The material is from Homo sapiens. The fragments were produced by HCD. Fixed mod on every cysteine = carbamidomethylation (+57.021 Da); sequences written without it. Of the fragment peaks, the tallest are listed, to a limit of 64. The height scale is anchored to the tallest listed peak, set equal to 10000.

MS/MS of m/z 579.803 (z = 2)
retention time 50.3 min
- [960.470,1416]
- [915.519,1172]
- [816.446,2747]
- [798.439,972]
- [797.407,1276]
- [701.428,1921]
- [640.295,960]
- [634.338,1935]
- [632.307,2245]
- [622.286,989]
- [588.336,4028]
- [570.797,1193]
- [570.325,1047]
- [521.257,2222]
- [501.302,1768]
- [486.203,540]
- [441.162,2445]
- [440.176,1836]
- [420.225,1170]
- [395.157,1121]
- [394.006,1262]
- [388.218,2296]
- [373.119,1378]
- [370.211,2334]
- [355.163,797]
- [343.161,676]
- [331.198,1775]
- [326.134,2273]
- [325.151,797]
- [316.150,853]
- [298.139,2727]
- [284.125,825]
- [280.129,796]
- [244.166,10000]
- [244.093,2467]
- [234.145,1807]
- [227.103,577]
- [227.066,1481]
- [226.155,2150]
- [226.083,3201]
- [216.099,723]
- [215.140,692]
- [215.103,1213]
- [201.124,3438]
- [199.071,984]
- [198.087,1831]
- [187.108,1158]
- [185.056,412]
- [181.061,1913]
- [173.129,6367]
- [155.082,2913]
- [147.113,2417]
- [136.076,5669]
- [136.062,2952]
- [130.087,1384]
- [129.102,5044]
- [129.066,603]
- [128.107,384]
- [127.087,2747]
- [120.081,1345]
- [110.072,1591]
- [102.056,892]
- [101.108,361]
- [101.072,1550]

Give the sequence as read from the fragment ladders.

The precursor sits at m/z 579.803 with charge 2+, so the neutral mass is 1157.591 Da.

Starting from water plus a proton (19.018), the y series reads from the C-terminus:
y1 147.113: +128.095 = K
y2 244.166: +97.053 = P
y3 331.198: +87.032 = S
y4 388.218: +57.020 = G
y5 501.302: +113.084 = L/I
y6 588.336: +87.034 = S
y8 816.446: +228.110 = a mass that would fit D + L/I, or E + V, or M + P
y9 915.519: +99.073 = V
Last y -> MH+ (whole peptide): 243.08 = a mass that would fit D + Q, or E + N

b ladder from the N-terminus, baseline proton = 1.007:
b2 244.093: +243.086 = a mass that would fit D + Q, or E + N, or G + W
b3 343.161: +99.068 = V

Result: [243.086 Da]V[228.110 Da]SLGSPK, incomplete where a mass is shown. L stands for leucine or isoleucine, which have the same mass.

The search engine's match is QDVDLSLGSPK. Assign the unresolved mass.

243.086 = QD (calculated 243.086)
228.110 = DL (calculated 228.111)
The whole peptide comes to 1157.593 Da, against 1157.591 measured.

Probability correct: 99%
Identified fragments: y1 at 147.113; y2 at 244.166; y3 at 331.198; y4 at 388.218; y5 at 501.302; y6 at 588.336; y8 at 816.446; y9 at 915.519; b2 at 244.093; b3 at 343.161; y1-H2O at 129.102; y1-NH3 at 130.087; y2-H2O at 226.155; y4-H2O at 370.211; y6-H2O at 570.325; y8-H2O at 798.439; b2-H2O at 226.083; b2-NH3 at 227.066; b3-H2O at 325.151; b3-NH3 at 326.134; b4-H2O at 440.176; b4-NH3 at 441.162; b6-H2O at 640.295; a1 at 101.072; a2 at 216.099; parent-H2O^2 at 570.797; int(LS-CO) at 173.129; int(DV-CO) at 187.108; int(LS) at 201.124; int(DV) at 215.103; int(DLS-H2O) at 298.139; int(DLS) at 316.150; Imm-K at 101.108